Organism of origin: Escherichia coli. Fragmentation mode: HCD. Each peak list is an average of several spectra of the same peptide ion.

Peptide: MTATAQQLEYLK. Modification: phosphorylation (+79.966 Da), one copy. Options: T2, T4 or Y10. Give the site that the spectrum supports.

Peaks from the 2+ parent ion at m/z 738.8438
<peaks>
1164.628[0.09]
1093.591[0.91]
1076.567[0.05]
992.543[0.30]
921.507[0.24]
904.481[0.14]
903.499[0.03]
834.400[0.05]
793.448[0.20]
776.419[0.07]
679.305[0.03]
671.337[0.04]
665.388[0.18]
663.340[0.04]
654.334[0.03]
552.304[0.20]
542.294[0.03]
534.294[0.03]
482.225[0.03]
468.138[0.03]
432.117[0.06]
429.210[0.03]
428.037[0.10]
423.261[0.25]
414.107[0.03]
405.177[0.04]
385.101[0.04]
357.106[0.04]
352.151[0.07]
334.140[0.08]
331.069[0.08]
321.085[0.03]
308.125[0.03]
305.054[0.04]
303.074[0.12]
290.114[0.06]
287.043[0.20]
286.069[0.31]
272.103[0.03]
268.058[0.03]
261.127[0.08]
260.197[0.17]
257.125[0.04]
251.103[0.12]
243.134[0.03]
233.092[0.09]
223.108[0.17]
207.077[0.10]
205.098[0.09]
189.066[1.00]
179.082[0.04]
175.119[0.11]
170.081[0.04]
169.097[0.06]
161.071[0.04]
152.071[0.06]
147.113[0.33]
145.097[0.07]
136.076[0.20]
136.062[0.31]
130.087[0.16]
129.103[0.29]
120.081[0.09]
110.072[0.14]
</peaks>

Take y9 at 1093.591 and y10 at 1164.628: this evidence fits T2 and not T4. Compatible with y3 at 423.261, y8 at 992.543 and y9 at 1093.591: T2. Not compatible: Y10. Answer: T2 (MT(ph)ATAQQLEYLK).

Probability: 0.98
Ion assignments:
147.113  y1
260.197  y2
423.261  y3
552.304  y4
665.388  y5
793.448  y6
921.507  y7
992.543  y8
1093.591  y9
1164.628  y10
129.103  y1-18
130.087  y1-17
534.294  y4-18
776.419  y6-17
903.499  y7-18
904.481  y7-17
1076.567  y9-17
243.134  internal-LE
257.125  internal-QQ
429.210  internal-TAQQ
136.076  Y immonium